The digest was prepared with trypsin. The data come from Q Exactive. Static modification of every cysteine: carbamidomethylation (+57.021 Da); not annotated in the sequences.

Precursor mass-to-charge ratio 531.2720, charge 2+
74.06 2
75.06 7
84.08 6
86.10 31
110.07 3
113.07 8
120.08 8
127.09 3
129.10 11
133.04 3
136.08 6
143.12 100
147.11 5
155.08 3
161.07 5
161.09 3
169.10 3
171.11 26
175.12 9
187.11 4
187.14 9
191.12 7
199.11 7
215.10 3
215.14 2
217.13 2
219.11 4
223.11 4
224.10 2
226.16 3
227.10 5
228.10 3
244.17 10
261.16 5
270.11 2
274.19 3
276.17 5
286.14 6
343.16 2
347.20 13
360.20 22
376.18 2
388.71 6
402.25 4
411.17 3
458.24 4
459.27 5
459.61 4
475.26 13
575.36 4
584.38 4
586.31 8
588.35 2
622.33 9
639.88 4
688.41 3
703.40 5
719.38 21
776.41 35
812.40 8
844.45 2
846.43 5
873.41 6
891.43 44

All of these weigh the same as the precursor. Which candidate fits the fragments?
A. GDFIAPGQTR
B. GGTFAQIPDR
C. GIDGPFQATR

Option C. For the b and y ions, the match counts are 2 for A, 2 for B and 13 for C.

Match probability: 0.99
Matched peaks: 175.12 (y1); 276.17 (y2); 347.20 (y3); 475.26 (y4); 622.33 (y5); 719.38 (y6); 360.20 (y6^2+); 776.41 (y7); 388.71 (y7^2+); 891.43 (y8); 171.11 (b2); 286.14 (b3); 343.16 (b4); 458.24 (y4-NH3); 143.12 (a2); 127.09 (internal GP-CO); 155.08 (internal GP); 270.11 (internal DGP); 74.06 (imm. T); 86.10 (imm. L/I); 120.08 (imm. F)